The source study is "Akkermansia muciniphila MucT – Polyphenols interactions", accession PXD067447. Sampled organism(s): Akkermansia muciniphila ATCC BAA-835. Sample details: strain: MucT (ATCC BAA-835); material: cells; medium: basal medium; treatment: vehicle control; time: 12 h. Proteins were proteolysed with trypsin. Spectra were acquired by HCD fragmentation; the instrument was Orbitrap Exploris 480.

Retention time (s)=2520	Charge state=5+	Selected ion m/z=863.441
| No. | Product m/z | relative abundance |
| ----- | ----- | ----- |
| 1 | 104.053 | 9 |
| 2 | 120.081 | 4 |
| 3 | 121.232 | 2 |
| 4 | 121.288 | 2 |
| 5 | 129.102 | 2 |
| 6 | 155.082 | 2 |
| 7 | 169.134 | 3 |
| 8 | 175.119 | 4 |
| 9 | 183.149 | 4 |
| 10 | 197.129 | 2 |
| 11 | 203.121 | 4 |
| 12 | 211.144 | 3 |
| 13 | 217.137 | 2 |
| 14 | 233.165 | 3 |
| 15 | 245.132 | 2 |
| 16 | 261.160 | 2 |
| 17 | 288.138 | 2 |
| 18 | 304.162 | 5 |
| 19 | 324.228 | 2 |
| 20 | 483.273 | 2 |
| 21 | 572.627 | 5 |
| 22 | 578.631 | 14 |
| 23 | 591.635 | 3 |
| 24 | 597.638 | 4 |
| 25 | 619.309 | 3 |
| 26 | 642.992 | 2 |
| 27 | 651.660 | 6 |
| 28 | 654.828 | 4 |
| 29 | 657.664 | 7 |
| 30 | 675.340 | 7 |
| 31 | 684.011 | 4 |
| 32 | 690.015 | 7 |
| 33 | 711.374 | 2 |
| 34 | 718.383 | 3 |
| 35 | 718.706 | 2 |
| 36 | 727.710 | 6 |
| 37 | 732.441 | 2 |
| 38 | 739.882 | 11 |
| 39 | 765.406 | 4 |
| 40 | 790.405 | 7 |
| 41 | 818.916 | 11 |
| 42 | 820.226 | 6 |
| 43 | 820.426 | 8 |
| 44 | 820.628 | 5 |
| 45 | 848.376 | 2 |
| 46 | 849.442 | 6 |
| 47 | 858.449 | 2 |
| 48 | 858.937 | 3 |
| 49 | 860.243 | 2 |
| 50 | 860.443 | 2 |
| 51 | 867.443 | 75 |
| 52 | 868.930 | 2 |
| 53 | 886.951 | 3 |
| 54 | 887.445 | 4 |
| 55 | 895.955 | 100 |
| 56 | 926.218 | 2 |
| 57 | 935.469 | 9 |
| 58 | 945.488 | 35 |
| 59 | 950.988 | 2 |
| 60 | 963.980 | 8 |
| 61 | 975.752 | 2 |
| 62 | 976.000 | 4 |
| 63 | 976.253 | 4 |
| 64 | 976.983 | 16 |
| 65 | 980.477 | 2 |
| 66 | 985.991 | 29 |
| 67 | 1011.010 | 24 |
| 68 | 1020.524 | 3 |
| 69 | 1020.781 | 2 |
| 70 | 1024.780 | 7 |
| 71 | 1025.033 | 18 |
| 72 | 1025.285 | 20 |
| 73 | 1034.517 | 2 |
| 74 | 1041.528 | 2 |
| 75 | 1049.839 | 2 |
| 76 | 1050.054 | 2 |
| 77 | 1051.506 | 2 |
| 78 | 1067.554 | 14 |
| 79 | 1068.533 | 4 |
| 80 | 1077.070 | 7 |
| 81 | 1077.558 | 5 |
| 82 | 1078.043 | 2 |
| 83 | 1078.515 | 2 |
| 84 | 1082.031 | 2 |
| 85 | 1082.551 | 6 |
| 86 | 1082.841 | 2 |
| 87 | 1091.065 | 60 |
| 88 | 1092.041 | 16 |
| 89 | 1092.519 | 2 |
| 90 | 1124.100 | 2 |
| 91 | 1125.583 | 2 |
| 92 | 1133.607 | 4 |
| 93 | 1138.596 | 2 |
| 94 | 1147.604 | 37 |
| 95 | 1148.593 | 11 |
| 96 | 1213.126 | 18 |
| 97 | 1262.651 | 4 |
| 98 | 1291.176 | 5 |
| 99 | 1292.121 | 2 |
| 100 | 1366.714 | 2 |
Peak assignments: y1 at 175.12, y2 at 304.16, y9^2+ at 619.31, y10^2+ at 654.83, y11^2+ at 711.37, y12^2+ at 739.88, y13^2+ at 790.41, y14^2+ at 818.92, y15^2+ at 867.44, y15^3+ at 578.63, y16^2+ at 895.96, y16^3+ at 597.64, y17^2+ at 945.49, y18^2+ at 1011.01, y19^2+ at 1067.55, y20^2+ at 1124.10, b4 at 483.27, b14^2+ at 849.44, y15-NH3^2+ at 858.94, y16-H2O^2+ at 886.95, y16-NH3^2+ at 887.45, b17-NH3^2+ at 976.98, b20-NH3^2+ at 1138.60, int(GP) at 155.08, int(LP-CO) at 183.15, int(LP) at 211.14, int(IM-CO) at 217.14, int(IM) at 245.13, int(MVG) at 288.14, int(PII) at 324.23, immonium M at 104.05, immonium F at 120.08
Proposed sequence: VFVHTNKNFRLPEDGNTPIIMVGPGTGIAPFRAFWEER [0.90]
Share of listed intensity explained: 47% | Bonds covered: 16 of 37 | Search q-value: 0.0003 | Protein match: assimilatory sulfite reductase (NADPH) (CXU22_03615, A0A2N8HF33) | Neutral mass: 4312.169 Da | Residues the ladder does not order: V1-H4, T5-D14, G15-P18, P30-E36